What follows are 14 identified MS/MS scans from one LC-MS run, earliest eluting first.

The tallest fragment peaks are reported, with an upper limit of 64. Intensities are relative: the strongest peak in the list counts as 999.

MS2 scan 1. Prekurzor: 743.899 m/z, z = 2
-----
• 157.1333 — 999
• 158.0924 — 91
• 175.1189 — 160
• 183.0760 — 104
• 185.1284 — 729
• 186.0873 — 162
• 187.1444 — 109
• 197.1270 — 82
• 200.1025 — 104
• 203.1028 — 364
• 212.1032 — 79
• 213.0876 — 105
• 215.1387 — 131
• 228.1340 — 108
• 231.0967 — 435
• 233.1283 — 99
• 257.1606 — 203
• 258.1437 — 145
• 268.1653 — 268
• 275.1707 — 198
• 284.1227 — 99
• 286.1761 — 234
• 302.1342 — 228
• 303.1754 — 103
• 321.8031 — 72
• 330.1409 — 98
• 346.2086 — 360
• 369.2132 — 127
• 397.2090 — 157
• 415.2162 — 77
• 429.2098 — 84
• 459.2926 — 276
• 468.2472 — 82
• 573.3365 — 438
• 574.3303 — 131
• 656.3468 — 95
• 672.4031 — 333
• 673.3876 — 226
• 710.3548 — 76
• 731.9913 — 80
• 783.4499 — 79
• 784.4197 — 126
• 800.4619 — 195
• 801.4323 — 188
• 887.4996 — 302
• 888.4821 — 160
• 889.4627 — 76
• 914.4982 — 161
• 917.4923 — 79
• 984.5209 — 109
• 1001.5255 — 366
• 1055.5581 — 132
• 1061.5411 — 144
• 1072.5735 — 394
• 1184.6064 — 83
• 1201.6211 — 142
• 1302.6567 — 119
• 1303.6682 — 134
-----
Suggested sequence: ALTEANSQVNLAQK
P(correct): 0.99
Could also be: none
Chemical formula: C62H107N19O23; Intensity explained: 72%; From protein: Heavy metal cation tricomponent efflux membrane fusion protein NimB (CzcB-like) (nimB, Q1LBD5); Protein's organism: Cupriavidus metallidurans
Assignments: 157.1333 is a_2; 158.0924 is internal AN-CO; 185.1284 is b_2; 186.0873 is internal AN; 187.1444 is internal LT-CO; 197.1270 is internal LT-H2O; 200.1025 is internal AQ; 203.1028 is internal TE-CO; 213.0876 is internal TE-H2O; 215.1387 is internal LT; 228.1340 is internal QV; 231.0967 is internal TE; 257.1606 is y_2-H2O; 258.1437 is y_2-NH3; 268.1653 is b_3-H2O; 275.1707 is y_2; 284.1227 is internal TEA-H2O; 286.1761 is b_3; 302.1342 is internal TEA; 330.1409 is internal NSQ; 346.2086 is y_3; 397.2090 is b_4-H2O; 415.2162 is b_4; 429.2098 is internal NSQV; 459.2926 is y_4; 468.2472 is b_5-H2O; 573.3365 is y_5; 672.4031 is y_6; 800.4619 is y_7; 887.4996 is y_8; 1072.5735 is y_10; 1201.6211 is y_11; 1302.6567 is y_12; 1303.6682 is y_12 isotope

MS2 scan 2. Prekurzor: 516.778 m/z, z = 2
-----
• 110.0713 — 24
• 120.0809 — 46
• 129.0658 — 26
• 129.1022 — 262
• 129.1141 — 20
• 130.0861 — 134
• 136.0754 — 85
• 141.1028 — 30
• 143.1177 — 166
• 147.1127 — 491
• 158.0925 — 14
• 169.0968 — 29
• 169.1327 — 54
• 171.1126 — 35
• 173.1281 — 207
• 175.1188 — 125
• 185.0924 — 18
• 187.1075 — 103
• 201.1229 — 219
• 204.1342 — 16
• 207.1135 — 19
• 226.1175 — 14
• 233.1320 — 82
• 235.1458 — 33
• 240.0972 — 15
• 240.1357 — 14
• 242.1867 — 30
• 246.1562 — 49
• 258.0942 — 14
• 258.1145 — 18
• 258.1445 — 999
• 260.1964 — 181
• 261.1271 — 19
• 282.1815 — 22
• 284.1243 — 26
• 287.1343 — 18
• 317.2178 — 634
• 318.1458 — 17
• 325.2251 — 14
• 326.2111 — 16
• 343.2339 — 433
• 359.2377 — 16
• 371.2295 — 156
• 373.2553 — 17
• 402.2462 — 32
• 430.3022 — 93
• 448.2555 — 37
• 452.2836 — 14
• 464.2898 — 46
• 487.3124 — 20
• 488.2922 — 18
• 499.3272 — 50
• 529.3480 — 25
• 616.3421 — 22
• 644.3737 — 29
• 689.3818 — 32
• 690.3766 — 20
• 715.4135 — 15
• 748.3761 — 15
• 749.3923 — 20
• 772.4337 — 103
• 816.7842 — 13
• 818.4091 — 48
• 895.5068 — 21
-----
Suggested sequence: M(+15.99)IGAGVDVVR
P(correct): 0.90
Could also be: none
Chemical formula: C43H77N13O14S; Intensity explained: 8%; From protein: Pyruvate kinase (pykA1, Q1LR38); Protein's organism: Cupriavidus metallidurans
Assignments: 129.1141 is imm(R); 158.0925 is y_1-NH3; 175.1188 is y_1; 233.1320 is a_2; 261.1271 is b_2; 318.1458 is b_3; 373.2553 is y_3; 488.2922 is y_4; 644.3737 is y_6; 715.4135 is y_7; 772.4337 is y_8

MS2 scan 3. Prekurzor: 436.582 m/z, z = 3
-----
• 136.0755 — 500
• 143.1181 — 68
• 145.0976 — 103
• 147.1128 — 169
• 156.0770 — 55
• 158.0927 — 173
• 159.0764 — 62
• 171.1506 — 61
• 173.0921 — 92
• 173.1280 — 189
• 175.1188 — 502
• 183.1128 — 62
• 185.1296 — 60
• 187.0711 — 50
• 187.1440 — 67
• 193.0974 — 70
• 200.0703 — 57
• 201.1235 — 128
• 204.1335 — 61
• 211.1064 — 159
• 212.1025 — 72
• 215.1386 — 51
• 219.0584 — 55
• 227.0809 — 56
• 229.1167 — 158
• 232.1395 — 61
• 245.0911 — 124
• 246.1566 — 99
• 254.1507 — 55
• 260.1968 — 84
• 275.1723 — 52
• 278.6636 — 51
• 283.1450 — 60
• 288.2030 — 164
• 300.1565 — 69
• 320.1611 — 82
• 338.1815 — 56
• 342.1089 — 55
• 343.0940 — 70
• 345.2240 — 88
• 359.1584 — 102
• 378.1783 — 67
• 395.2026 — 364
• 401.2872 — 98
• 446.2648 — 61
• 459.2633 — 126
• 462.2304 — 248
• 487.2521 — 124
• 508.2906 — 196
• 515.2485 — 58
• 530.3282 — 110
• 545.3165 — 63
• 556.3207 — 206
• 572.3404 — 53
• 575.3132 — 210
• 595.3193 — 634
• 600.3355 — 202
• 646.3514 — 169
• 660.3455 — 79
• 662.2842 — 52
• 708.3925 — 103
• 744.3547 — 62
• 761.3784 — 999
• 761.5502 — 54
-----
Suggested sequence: IKDSGVISLGYR
P(correct): 0.99
Could also be: none
Chemical formula: C58H98N16O18; Intensity explained: 33%; From protein: Glutamate and aspartate transporter subunit periplasmic-binding component of ABC superfamily (gltI, Q1LQI9); Protein's organism: Cupriavidus metallidurans
Assignments: 136.0755 is imm(Y); 158.0927 is y_1-NH3; 175.1188 is y_1; 338.1815 is y_2; 359.1584 is internal DSGV; 378.1783 is y_3-NH3; 395.2026 is y_3; 508.2906 is y_4; 572.3404 is a_6; 595.3193 is y_5; 600.3355 is b_6

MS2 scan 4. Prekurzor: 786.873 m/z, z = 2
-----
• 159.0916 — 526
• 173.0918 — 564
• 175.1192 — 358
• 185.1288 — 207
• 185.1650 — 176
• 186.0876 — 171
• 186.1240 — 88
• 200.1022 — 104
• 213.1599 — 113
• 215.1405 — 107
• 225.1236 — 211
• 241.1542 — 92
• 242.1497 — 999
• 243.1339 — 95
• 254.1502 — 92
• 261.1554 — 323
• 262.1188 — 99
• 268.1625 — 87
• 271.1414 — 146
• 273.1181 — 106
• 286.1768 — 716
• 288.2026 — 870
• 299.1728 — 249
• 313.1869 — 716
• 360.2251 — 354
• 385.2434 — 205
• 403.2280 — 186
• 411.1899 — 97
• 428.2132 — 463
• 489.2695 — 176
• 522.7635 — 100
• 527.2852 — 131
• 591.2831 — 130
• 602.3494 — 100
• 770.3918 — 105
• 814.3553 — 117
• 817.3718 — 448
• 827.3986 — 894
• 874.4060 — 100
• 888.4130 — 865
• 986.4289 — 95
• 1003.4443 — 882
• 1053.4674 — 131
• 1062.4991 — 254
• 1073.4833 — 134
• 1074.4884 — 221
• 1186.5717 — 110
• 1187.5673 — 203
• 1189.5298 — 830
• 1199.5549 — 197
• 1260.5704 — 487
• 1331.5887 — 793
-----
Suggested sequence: LQAAWDAGNQDDIR
P(correct): 0.99
Could also be: none
Chemical formula: C66H101N21O24; Intensity explained: 53%; From protein: Import inner membrane translocase, subunit Tim44 (Rmet_0372, Q1LRG8); Protein's organism: Cupriavidus metallidurans
Assignments: 159.0916 is imm(W); 175.1192 is y_1; 200.1022 is internal QA; 225.1236 is b_2-NH3; 242.1497 is b_2; 271.1414 is internal QAA; 288.2026 is y_2; 313.1869 is b_3; 403.2280 is y_3; 817.3718 is y_7; 888.4130 is y_8; 986.4289 is y_9-NH3; 1003.4443 is y_9; 1189.5298 is y_10; 1260.5704 is y_11; 1331.5887 is y_12

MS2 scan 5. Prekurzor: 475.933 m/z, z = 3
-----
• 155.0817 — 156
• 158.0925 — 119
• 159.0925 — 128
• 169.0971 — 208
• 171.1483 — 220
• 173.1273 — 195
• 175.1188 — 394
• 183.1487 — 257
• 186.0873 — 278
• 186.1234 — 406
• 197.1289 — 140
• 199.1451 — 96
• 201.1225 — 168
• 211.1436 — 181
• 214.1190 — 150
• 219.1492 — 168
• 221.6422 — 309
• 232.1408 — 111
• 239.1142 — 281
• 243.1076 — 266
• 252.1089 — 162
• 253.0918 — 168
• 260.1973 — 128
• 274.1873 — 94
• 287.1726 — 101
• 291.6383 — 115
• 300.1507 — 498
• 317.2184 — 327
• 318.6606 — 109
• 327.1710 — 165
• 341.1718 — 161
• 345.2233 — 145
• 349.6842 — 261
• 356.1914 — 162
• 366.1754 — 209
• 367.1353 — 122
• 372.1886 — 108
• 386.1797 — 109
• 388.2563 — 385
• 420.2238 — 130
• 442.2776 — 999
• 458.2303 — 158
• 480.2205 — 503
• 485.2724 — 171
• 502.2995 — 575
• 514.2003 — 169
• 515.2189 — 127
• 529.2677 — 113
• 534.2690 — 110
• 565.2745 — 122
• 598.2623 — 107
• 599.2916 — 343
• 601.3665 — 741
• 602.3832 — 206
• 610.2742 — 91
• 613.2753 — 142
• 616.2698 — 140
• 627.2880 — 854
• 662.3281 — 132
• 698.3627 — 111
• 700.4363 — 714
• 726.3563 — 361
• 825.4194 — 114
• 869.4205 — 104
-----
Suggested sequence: IDHNFVVVNAGLK
P(correct): 0.99
Could also be: none
Chemical formula: C65H104N18O18; Intensity explained: 41%; From protein: 30S ribosomal protein S1 (rpsA, Q1LQG8); Protein's organism: Cupriavidus metallidurans
Assignments: 201.1225 is a_2; 243.1076 is internal NAG; 260.1973 is y_2; 317.2184 is y_3; 356.1914 is internal NAGL; 366.1754 is b_3; 367.1353 is internal DHN; 388.2563 is y_4; 480.2205 is b_4; 485.2724 is y_5-NH3; 502.2995 is y_5; 599.2916 is a_5; 601.3665 is y_6; 627.2880 is b_5; 698.3627 is a_6; 700.4363 is y_7; 726.3563 is b_6; 825.4194 is b_7
Probably co-isolated: THFETLGTVPLGR/3 at m/z 476.59, with 175.1188 is y_1; 232.1408 is y_2; 239.1142 is b_2; 345.2233 is y_3; 386.1797 is b_3; 442.2776 is y_4; 616.2698 is b_5

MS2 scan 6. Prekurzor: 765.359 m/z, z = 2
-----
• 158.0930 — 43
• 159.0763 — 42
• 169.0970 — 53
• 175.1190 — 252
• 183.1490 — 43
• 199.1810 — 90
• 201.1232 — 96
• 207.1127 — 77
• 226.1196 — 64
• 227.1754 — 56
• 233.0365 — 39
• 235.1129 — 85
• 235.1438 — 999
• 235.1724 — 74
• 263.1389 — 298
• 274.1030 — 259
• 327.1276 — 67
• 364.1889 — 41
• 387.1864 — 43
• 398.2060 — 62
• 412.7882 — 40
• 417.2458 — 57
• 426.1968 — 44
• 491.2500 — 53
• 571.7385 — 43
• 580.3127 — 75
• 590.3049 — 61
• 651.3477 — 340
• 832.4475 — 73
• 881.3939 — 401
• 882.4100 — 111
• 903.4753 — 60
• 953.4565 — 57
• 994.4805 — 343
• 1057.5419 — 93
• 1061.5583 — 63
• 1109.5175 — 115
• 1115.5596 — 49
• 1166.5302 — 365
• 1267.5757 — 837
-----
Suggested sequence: YVTGDIDDAYLER
P(correct): 0.99
Could also be: none
Chemical formula: C67H100N16O25; Intensity explained: 76%; From protein: Amidophosphoribosyltransferase (purF, Q1LKI9); Protein's organism: Cupriavidus metallidurans
Assignments: 158.0930 is y_1-NH3; 159.0763 is internal TG; 175.1190 is y_1; 201.1232 is internal VT; 235.1438 is a_2; 263.1389 is b_2; 274.1030 is internal TGD; 364.1889 is b_3; 387.1864 is internal TGDI; 417.2458 is y_3; 580.3127 is y_4; 651.3477 is y_5; 881.3939 is y_7; 994.4805 is y_8; 1109.5175 is y_9; 1166.5302 is y_10; 1267.5757 is y_11

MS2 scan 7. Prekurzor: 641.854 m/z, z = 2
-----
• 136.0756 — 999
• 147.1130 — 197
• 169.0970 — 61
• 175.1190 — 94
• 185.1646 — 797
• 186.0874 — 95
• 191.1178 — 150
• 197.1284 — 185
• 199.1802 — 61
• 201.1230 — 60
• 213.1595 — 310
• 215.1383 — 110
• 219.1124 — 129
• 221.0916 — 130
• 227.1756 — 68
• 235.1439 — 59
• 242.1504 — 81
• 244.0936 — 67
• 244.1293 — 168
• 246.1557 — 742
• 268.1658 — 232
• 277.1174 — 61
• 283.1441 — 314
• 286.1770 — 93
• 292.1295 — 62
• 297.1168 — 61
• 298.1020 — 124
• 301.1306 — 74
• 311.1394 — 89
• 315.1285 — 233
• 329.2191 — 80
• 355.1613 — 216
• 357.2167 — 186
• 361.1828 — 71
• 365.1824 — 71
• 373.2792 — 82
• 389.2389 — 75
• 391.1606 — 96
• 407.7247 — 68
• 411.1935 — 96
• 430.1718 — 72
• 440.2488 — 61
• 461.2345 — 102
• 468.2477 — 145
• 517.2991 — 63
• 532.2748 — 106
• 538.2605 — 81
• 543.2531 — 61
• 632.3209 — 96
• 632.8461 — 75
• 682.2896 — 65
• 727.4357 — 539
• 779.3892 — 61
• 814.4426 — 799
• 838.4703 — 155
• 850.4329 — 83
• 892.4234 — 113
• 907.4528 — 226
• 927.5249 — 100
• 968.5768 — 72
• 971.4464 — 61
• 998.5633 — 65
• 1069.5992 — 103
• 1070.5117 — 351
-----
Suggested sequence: QGELQPAADLLK
P(correct): 0.90
Could also be: none
Chemical formula: C56H95N15O19; Intensity explained: 17%; From protein: Tetratricopeptide TPR_2 repeat protein (Rmet_0292, Q1LRP8); Protein's organism: Cupriavidus metallidurans
Assignments: 147.1130 is y_1; 186.0874 is b_2; 297.1168 is b_3-H2O; 298.1020 is b_3-NH3; 315.1285 is b_3; 373.2792 is y_3; 538.2605 is b_5-H2O; 632.8461 is precursor-H2O++; 727.4357 is y_7; 838.4703 is y_8-NH3; 892.4234 is b_9-H2O; 968.5768 is y_9
Probably co-isolated: IVYGAFDQIEK/2 at m/z 641.84, with 213.1595 is b_2; 389.2389 is y_3; 517.2991 is y_4; 632.3209 is y_5; 779.3892 is y_6; 850.4329 is y_7; 907.4528 is y_8; 1070.5117 is y_9

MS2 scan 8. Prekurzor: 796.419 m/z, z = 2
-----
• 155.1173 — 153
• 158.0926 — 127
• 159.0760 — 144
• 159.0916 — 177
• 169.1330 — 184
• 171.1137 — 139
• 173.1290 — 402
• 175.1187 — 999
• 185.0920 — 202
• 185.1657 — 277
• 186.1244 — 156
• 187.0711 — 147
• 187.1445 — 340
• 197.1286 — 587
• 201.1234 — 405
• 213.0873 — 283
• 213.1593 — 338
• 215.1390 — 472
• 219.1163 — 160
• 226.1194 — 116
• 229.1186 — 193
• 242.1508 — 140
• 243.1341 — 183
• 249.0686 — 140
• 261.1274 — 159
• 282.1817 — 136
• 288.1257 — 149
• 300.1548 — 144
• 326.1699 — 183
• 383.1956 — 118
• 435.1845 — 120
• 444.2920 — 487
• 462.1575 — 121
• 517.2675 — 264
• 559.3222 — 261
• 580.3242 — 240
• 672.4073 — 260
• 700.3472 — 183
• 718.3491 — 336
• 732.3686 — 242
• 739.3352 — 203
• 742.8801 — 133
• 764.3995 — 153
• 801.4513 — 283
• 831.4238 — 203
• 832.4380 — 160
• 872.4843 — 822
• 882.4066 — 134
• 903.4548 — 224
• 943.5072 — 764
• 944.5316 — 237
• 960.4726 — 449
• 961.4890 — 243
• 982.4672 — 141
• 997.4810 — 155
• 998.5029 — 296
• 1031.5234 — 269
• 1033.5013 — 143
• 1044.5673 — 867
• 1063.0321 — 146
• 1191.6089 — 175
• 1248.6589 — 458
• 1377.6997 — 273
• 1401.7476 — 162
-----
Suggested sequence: LTEGFTAAEIDVVAR
P(correct): 0.99
Could also be: none
Chemical formula: C70H114N18O24; Intensity explained: 46%; From protein: Transcriptional regulator, MarR family (Rmet_5772, Q1LB45); Protein's organism: Cupriavidus metallidurans
Assignments: 158.0926 is y_1-NH3; 159.0760 is internal EG-CO; 171.1137 is internal VA; 175.1187 is y_1; 187.0711 is internal EG; 187.1445 is a_2; 197.1286 is b_2-H2O; 201.1234 is internal ID-CO; 215.1390 is b_2; 229.1186 is internal ID; 243.1341 is internal EI; 326.1699 is b_3-H2O; 383.1956 is b_4-H2O; 435.1845 is internal TEGF; 444.2920 is y_4; 559.3222 is y_5; 672.4073 is y_6; 801.4513 is y_7; 872.4843 is y_8; 1044.5673 is y_10; 1248.6589 is y_12; 1377.6997 is y_13

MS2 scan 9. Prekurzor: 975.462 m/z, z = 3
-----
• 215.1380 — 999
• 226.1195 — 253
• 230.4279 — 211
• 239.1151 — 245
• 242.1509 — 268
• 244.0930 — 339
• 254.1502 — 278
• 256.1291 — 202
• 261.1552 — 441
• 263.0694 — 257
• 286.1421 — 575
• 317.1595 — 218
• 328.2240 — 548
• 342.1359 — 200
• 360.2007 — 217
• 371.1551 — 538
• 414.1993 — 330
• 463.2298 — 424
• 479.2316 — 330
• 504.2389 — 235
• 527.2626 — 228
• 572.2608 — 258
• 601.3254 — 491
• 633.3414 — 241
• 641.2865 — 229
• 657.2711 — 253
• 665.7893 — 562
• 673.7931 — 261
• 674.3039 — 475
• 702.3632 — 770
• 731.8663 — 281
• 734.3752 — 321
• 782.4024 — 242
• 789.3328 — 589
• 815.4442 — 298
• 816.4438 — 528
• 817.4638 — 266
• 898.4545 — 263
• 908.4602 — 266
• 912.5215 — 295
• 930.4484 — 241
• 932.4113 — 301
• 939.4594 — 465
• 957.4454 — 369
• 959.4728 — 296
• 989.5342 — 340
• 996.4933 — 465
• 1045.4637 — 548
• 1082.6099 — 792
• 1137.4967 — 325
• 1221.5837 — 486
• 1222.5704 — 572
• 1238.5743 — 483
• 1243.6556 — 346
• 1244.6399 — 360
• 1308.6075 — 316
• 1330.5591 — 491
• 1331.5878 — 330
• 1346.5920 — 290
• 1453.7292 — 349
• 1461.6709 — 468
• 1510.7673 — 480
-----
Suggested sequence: AREWMDQQGLDM(+15.99)LLGGTNSATGLAMNK
P(correct): 0.90
Could also be: none
Chemical formula: C121H198N36O42S3; Intensity explained: 27%; From protein: ABC-type transporter, periplasmic component (Rmet_3518, Q1LHI6); Protein's organism: Cupriavidus metallidurans
Assignments: 242.1509 is internal GLA; 261.1552 is y_2; 414.1993 is internal QGLD; 463.2298 is y_4; 633.3414 is y_6; 657.2711 is b_5-NH3; 665.7893 is b_11++; 674.3039 is b_5; 734.3752 is y_7; 789.3328 is b_6; 1045.4637 is b_8; 1137.4967 is b_21-H2O++; 1221.5837 is y_13; 1222.5704 is b_23-H2O++; 1330.5591 is b_11

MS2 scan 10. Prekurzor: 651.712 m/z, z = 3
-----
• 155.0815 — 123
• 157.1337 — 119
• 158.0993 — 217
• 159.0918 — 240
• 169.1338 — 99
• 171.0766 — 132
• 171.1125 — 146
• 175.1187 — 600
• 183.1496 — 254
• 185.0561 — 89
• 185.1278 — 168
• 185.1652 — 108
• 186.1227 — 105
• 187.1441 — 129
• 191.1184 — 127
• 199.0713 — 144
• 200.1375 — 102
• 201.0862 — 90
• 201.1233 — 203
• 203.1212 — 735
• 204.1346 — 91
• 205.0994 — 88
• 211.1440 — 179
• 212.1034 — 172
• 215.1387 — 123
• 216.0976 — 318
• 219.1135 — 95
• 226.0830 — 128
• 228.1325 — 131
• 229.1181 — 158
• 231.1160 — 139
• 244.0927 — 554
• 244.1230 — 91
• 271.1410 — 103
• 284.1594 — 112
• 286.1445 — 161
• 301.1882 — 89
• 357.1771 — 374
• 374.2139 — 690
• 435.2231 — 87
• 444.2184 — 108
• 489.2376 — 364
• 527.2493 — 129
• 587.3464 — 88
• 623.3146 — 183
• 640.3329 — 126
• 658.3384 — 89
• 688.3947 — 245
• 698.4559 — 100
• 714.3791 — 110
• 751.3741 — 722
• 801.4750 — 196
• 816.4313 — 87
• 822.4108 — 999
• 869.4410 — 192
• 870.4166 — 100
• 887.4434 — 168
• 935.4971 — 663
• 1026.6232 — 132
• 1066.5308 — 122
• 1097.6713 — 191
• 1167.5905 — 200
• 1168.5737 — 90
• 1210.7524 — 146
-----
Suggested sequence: MVEGVNILANAVKVTLGPK
P(correct): 0.90
Could also be: none
Chemical formula: C87H153N23O25S; Intensity explained: 12%; From protein: Chaperonin GroEL (groEL, Q1LQS4); Protein's organism: Cupriavidus metallidurans
Assignments: 203.1212 is a_2; 231.1160 is b_2; 284.1594 is y_3-NH3; 301.1882 is y_3; 1026.6232 is y_10; 1097.6713 is y_11; 1210.7524 is y_12

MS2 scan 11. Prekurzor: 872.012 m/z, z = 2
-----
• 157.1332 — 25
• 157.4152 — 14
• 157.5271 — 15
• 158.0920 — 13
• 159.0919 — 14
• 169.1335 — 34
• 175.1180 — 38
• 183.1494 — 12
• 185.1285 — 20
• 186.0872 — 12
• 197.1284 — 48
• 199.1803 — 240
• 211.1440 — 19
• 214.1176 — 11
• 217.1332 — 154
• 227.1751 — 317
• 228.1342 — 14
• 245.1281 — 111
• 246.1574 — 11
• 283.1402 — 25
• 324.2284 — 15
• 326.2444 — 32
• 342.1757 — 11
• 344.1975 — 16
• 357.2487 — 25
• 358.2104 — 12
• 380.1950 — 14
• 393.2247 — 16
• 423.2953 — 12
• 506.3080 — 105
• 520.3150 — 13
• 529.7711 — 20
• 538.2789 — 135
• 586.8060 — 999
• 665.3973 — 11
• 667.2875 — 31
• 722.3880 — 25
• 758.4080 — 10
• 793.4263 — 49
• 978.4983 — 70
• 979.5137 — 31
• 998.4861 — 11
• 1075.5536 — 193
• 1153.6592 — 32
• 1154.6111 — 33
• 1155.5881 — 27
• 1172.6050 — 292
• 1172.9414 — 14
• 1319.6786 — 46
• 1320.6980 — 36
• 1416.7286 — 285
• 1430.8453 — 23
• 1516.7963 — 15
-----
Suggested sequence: AIQPVLNQIVFYPLK
P(correct): 0.90
Could also be: none
Chemical formula: C85H135N19O20; Intensity explained: 3%; From protein: DUF1254 domain-containing protein (Rmet_5000, Q1LDB4); Protein's organism: Cupriavidus metallidurans
Assignments: 157.1332 is a_2; 185.1285 is b_2; 357.2487 is y_3; 520.3150 is y_4; 1430.8453 is y_12
Probably co-isolated: LIVPFPPGQATDIFAR/2 at m/z 871.49, with 175.1180 is y_1; 227.1751 is b_2; 246.1574 is y_2; 326.2444 is b_3; 393.2247 is y_3; 423.2953 is b_4; 506.3080 is y_4; 722.3880 is y_6; 978.4983 is y_9; 1075.5536 is y_10; 1172.6050 is y_11; 1319.6786 is y_12; 1416.7286 is y_13

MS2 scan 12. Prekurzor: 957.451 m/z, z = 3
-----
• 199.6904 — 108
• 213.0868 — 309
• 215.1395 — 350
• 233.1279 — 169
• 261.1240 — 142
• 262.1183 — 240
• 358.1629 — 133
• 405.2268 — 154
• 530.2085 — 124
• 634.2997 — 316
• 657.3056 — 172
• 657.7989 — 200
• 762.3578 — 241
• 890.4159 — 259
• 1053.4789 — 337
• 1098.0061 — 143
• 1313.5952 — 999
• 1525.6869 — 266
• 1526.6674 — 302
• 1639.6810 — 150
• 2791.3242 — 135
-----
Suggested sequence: TILEDVADNLFNPDPYYQQGGDMVR
P(correct): 0.90
Could also be: none
Chemical formula: C126H188N32O43S; Intensity explained: 78%; From protein: Sulfur/thiosulfate oxidation protein SoxB (soxB, Q1LHT7); Protein's organism: Cupriavidus metallidurans
Assignments: 213.0868 is internal PD; 215.1395 is b_2; 233.1279 is internal PY-CO; 261.1240 is internal PY; 262.1183 is internal FN; 358.1629 is internal LED; 405.2268 is y_3; 634.2997 is y_6; 657.3056 is y_11++; 762.3578 is y_7; 890.4159 is y_8; 1053.4789 is y_9; 1313.5952 is y_11; 1525.6869 is y_13

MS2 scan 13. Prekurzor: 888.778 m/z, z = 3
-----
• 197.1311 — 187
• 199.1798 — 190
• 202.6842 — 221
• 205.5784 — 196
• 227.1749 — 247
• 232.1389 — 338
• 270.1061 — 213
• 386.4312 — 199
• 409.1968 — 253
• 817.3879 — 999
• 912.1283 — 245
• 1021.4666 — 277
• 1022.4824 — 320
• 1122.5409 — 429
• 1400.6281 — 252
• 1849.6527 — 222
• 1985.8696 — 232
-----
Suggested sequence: LLAEAGLPVTEVADYTGFPEMLDGR
P(correct): 0.90
Could also be: none
Chemical formula: C119H186N28O39S; Intensity explained: 59%; From protein: Bifunctional purine biosynthesis protein PurH (purH, Q1LRB3); Protein's organism: Cupriavidus metallidurans
Assignments: 199.1798 is a_2; 227.1749 is b_2; 232.1389 is y_2; 409.1968 is y_7++; 817.3879 is y_7; 1021.4666 is y_9; 1122.5409 is y_10; 1400.6281 is y_12

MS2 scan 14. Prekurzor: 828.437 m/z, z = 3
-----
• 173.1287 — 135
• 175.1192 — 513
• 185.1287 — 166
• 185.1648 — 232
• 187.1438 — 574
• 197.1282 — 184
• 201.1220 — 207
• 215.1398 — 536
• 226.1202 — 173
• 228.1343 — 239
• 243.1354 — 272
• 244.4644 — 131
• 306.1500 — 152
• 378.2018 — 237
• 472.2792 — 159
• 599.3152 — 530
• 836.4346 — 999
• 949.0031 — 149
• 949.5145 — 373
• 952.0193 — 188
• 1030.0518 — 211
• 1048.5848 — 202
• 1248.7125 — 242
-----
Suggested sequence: TLYVAIEMDAGASLVIPAEHVQR
P(correct): 0.90
Could also be: none
Chemical formula: C110H179N29O34S; Intensity explained: 72%; From protein: Pirin family protein (Rmet_0273, Q1LRR7); Protein's organism: Cupriavidus metallidurans
Assignments: 173.1287 is internal SL-CO; 175.1192 is y_1; 185.1287 is internal AI; 187.1438 is a_2; 197.1282 is b_2-H2O; 201.1220 is internal SL; 215.1398 is b_2; 228.1343 is internal VQ; 243.1354 is internal IE; 378.2018 is b_3; 836.4346 is y_7; 949.5145 is y_8; 1048.5848 is y_9; 1248.7125 is y_11

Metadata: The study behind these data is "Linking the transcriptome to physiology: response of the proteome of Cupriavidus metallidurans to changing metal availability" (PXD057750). Species sampled: Cupriavidus metallidurans CH34. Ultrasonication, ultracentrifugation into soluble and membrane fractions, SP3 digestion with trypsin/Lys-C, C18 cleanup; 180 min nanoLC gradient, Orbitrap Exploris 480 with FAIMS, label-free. Sample details: medium: Tris-buffered mineral salt medium with sodium gluconate. Proteolytic enzyme: trypsin. The measurements used Orbitrap Exploris 480 as the mass spectrometer and HCD for fragmentation.